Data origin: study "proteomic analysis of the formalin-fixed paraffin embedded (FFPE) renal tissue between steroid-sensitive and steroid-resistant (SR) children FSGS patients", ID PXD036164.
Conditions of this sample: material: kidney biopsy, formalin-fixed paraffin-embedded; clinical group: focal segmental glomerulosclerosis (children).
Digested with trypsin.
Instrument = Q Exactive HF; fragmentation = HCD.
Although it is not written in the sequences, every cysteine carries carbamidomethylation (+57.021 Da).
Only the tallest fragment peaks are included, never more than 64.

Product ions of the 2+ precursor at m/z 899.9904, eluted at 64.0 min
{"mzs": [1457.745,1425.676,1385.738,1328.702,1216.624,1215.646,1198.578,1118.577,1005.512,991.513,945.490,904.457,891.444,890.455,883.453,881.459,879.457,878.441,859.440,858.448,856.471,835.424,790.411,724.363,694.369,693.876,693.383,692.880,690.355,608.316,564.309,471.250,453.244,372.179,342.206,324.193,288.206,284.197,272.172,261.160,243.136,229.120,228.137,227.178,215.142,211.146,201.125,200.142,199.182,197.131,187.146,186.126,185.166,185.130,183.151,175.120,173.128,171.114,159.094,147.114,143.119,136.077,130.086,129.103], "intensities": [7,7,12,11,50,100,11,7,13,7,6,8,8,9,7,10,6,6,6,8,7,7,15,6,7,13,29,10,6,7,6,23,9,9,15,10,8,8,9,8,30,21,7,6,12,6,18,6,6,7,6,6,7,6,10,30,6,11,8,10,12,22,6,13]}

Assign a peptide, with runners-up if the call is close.
EVIELPLTNPELFQ[+0.9840]R
Assignment confidence: 95%

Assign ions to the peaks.
175.120: y1+, 564.309: y4+, 790.411: y6+, 904.457: y7+, 1005.512: y8+, 1118.577: y9+, 1215.646: y10+, 608.316: y10++, 1328.702: y11+, 1457.745: y12+, 229.120: b2+, 342.206: b3+, 471.250: b4+, 324.193: b3-H2O+, 201.125: a2+

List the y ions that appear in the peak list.
y1, y4, y6, y7, y8, y9, y10, y11 and y12.